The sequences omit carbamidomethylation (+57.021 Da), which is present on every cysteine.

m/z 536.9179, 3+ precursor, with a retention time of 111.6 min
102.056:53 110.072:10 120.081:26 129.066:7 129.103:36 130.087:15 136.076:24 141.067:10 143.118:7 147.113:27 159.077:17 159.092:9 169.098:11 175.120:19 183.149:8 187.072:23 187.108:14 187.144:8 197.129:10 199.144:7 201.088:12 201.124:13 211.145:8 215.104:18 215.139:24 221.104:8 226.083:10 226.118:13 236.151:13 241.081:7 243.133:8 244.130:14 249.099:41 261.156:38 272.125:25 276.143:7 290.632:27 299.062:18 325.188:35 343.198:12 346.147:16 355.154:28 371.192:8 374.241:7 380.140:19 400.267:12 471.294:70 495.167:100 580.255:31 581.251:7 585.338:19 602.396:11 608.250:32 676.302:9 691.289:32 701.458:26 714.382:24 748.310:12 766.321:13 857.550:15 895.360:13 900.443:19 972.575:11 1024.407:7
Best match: [-17.0265]-QHMDITGEENPLNK (very strong)
Calculated mass: 1607.7250 Da; Intensity explained: 68%; Observed mass: 1607.732 Da; Order not shown by the fragments: Q1-H2
Assigned peaks: 102.056 [immonium E] | 110.072 [immonium H] | 129.103 [y1-H2O+] | 130.087 [y1-NH3+] | 141.067 [int(TG-H2O)] | 147.113 [y1+] | 159.077 [int(TG)] | 183.149 [int(PL-CO)] | 187.072 [int(GE)] | 187.144 [int(IT-CO)] | 197.129 [int(IT-H2O)] | 211.145 [int(PL)] | 215.139 [int(IT)] | 221.104 [a2+] | 236.151 [y4++] | 244.130 [y2-NH3+] | 249.099 [b2+] | 261.156 [y2+] | 325.188 [int(NPL)] | 346.147 [b6-H2O++] | 355.154 [b6++] | 374.241 [y3+] | 380.140 [b3+] | 471.294 [y4+] | 495.167 [b4+] | 580.255 [a5+] | 585.338 [y5+] | 608.250 [b5+] | 691.289 [b6-H2O+] | 714.382 [y6+] | 748.310 [b7-H2O+] | 766.321 [b7+] | 895.360 [b8+] | 900.443 [y8+] | 1024.407 [b9+]
Probably mixed in: VDGVVIQLTK (2+), giving 215.104 [b2+] | 272.125 [b3+] | 371.192 [b4+] | 701.458 [y6+] | 857.550 [y8+] | 972.575 [y9+]

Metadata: In terms of species, the sample is from Homo sapiens. Sample conditions: material: colorectal tissue, microdissected cells (FFPE); clinical group: adenoma. Proteins were proteolysed with trypsin. Peptides were fragmented with HCD.